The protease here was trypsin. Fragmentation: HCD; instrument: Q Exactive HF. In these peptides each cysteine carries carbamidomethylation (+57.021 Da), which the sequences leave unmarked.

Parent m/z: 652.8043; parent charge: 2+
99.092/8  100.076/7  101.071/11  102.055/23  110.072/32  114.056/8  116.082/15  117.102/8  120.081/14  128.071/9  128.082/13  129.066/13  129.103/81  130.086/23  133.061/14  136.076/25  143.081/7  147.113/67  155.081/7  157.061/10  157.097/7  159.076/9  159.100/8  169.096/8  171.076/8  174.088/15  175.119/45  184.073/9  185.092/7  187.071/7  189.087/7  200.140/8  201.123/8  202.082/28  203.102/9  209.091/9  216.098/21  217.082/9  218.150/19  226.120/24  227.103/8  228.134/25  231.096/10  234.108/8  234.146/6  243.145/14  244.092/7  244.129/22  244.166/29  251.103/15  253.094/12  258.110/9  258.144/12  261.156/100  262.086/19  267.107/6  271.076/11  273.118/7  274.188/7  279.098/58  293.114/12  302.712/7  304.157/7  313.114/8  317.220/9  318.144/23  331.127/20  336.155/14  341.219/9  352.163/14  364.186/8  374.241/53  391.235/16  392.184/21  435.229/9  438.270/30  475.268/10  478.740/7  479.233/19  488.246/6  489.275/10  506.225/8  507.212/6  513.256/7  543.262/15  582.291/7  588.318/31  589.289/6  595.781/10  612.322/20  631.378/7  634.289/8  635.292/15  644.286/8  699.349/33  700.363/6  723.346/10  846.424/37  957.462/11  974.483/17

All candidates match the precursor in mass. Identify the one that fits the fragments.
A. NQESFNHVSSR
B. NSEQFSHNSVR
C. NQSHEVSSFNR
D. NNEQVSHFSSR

Candidate B.

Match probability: 99%
Ions assigned: 101.071 [Imm-Q], 102.055 [Imm-E], 110.072 [Imm-H], 120.081 [Imm-F], 174.088 [a2], 175.119 [y1], 184.073 [b2-H2O], 202.082 [b2], 274.188 [y2], 313.114 [b3-H2O], 331.127 [b3], 475.268 [y4], 478.740 [y8-H2O++], 479.233 [y8-NH3++], 507.212 [b9-H2O++], 543.262 [y9-H2O++], 595.781 [y10++], 612.322 [y5], 644.286 [prec-NH3++], 699.349 [y6], 846.424 [y7], 957.462 [y8-NH3], 974.483 [y8]